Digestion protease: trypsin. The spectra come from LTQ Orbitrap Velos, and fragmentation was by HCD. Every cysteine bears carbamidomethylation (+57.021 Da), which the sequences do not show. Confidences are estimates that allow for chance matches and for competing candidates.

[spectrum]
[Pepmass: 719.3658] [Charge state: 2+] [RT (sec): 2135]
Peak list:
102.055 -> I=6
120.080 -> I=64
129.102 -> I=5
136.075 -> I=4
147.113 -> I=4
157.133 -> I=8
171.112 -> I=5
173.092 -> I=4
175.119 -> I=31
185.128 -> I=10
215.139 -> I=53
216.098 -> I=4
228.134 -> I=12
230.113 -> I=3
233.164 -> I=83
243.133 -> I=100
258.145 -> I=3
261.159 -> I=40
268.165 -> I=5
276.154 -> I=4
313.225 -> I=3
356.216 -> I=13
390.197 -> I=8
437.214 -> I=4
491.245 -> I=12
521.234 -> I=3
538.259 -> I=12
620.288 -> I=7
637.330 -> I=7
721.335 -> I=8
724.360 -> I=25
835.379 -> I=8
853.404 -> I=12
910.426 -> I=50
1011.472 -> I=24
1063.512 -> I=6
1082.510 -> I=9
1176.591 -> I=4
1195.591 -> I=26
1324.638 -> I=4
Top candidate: no confident match
Observed mass: 1436.717 Da